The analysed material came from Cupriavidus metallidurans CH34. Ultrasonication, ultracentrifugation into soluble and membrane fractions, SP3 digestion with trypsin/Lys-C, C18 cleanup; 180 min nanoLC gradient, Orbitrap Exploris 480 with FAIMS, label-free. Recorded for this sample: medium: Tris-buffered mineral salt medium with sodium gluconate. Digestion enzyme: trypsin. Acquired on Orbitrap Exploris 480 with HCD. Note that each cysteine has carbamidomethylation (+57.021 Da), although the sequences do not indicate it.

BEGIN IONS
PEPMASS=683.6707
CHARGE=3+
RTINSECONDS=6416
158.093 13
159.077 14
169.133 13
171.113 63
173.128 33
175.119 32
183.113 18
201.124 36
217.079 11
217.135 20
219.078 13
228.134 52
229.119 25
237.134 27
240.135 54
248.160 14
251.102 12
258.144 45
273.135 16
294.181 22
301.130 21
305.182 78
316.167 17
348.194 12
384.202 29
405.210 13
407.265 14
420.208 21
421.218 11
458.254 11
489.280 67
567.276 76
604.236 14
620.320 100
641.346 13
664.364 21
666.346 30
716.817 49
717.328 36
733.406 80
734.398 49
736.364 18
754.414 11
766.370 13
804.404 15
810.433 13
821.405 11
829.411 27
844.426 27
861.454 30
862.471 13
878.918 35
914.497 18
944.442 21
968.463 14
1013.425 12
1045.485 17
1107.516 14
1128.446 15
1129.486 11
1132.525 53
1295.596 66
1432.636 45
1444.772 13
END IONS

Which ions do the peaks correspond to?
248.160 (y2 +TK) | 305.182 (y3 +G) | 420.208 (y4 +D) | 567.276 (y5 +F) | 666.346 (y6 +V) | 829.411 (y7 +Y) | 944.442 (y8 +D) | 1045.485 (y9 +T) | 1132.525 (y10 +S) | 1295.596 (y11 +Y) | 1432.636 (y12 +H) | 716.817 (y12^2+) | 968.463 (y17^2+) | 171.113 (b2 +LG) | 258.144 (b3 +S) | 754.414 (b7) | 240.135 (b3-H2O) | 348.194 (int SLF) | 384.202 (int FVH) | 405.210 (int GSLF)

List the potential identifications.
LGSLFVHYSTDYVFDGTK
Conf.: 0.99

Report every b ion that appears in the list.
b2, b3 and b7.